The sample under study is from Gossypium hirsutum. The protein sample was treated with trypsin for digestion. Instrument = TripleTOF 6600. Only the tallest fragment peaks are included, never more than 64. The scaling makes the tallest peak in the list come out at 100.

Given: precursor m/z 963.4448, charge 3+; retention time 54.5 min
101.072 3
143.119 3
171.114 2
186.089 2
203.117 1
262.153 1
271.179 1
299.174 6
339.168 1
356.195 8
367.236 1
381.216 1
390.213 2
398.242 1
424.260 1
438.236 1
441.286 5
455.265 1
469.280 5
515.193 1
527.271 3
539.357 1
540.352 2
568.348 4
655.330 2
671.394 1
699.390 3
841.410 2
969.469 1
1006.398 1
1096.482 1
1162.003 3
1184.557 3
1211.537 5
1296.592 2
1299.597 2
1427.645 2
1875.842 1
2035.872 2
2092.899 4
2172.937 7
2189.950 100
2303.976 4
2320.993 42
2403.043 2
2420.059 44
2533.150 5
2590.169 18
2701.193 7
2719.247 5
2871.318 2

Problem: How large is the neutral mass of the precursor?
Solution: A neutral mass of 2887.313 Da follows from (m/z − 1.00728) × 3.

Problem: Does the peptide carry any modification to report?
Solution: The answer is yes: carbamidomethylation on C10.

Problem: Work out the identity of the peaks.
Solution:
101.07 → imm Q
143.12 → a2
171.11 → b2
186.09 → QG internal
262.15 → y2
271.18 → a3
299.17 → b3
339.17 → b4-NH3
356.20 → b4
390.21 → y3
398.24 → QGIV internal
441.29 → a5
469.28 → b5
515.19 → PGC(+57.02)AE internal
527.27 → y4
540.35 → a6
568.35 → b6
655.33 → y5
671.39 → a7
699.39 → b7
841.41 → y6
969.47 → y7
1184.56 → y9
1299.60 → y10
1427.65 → y11
1875.84 → y15
2035.87 → y16
2092.90 → y17
2172.94 → y18-NH3
2189.95 → y18
2303.98 → y19-NH3
2320.99 → y19
2403.04 → y20-NH3
2420.06 → y20
2533.15 → y21
2590.17 → y22
2701.19 → y23-NH3

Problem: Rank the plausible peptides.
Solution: GIQGIVMPGC(+57.02)AETFQDSQQWQHQSR (confidence 0.99)

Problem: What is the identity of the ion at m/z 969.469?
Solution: The peak at m/z 969.469 is the ion y7, which here means the last 7 residues (QWQHQSR), charge 1+.